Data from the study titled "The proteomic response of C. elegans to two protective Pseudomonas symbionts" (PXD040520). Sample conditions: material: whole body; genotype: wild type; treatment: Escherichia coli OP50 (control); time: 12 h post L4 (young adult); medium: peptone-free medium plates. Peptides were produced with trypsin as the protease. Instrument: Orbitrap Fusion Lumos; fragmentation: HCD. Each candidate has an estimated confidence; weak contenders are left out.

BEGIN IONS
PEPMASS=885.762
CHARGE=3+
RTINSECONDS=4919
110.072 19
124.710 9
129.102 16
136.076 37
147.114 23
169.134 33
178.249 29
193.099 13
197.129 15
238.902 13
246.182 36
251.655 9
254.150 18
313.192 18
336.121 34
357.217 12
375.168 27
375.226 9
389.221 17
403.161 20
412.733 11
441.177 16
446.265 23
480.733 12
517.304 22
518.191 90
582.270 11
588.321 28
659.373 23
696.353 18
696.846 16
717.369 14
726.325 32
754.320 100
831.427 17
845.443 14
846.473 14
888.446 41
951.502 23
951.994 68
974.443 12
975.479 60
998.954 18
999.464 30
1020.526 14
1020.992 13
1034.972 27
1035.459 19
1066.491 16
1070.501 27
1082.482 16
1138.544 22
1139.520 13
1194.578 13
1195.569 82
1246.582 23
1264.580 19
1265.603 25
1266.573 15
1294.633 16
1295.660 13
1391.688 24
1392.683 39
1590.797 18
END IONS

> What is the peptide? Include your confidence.
[Gln->pyro-Glu]-QAGYDVHPSKPTPVGYSGGDAAAAEVK, very high

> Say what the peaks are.
ion	m/z
imm. H	110.07
y1-18	129.10
imm. Y	136.08
y1	147.11
int PV-28	169.13
int PV	197.13
y2	246.18
int PVG	254.15
int GYD	336.12
y3-18	357.22
a4	375.17
y3	375.23
b4	403.16
y4	446.27
y5	517.30
b5	518.19
b11^2	582.27
y7	659.37
y15^2	696.35
a7	726.33
b7	754.32
y9	831.43
y10	888.45
y20^2	951.50
y11	975.48
b20^2	998.95
b20^2 iso1	999.46
b10	1066.49
y12	1138.54
y13	1195.57
b12-18	1246.58
b12	1264.58
y14	1294.63
y15	1391.69
y15 iso1	1392.68

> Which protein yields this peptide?
Cuticle collagen 71 (col-71, Q9N4U2), residues 107 to 133.

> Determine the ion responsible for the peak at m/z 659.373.
Ion: y7. m/z: 659.373. Corresponds to the last 7 residues (AAAAEVK), charge 1+.